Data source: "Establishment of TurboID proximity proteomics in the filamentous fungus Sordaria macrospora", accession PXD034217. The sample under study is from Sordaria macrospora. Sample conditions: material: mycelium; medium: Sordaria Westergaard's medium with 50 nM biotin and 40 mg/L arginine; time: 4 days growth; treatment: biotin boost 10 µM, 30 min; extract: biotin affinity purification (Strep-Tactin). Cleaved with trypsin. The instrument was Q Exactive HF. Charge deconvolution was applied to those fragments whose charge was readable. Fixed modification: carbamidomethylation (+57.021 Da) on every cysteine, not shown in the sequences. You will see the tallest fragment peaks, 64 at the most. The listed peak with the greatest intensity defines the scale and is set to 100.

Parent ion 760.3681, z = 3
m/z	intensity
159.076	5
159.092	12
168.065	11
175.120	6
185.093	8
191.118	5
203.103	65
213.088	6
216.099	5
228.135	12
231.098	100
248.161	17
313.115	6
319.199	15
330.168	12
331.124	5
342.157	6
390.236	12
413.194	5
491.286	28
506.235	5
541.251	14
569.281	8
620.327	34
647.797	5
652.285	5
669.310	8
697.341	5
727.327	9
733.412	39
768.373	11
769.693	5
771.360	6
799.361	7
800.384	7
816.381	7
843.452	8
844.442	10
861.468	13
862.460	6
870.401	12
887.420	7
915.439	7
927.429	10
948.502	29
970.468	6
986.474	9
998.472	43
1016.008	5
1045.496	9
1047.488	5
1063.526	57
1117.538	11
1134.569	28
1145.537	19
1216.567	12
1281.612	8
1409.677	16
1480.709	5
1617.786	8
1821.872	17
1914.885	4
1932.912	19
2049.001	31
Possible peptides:
#1 TEVQFGHAGAFAN(deam)SQLETAATK (confidence 0.99)
Precursor mass error: -1.8 ppm; Taxon: Sordaria macrospora; Neutral mass: 2278.082 Da
Ions assigned:
248.16,y2
319.20,y3
390.24,y4
491.29,y5
620.33,y6
733.41,y7
861.47,y8
948.50,y9
1063.53,y10
1134.57,y11
1281.61,y12
1409.68,y14
1480.71,y15
1617.79,y16
1821.87,y18
2049.00,y20
231.10,b2
330.17,b3
799.36,b7
870.40,b8
927.43,b9
998.47,b10
1145.54,b11
1216.57,b12
843.45,y8-18
844.44,y8-17
1045.50,y10-18
1117.54,y11-17
800.38,y16-18^2
1932.91,y19-17
1016.01,y20-18^2
213.09,b2-18
203.10,a2
970.47,a10
216.10,internal SQ
228.14,internal VQ
313.12,internal N(deam)SQ-18
331.12,internal N(deam)SQ
342.16,internal FGH
413.19,internal FGHA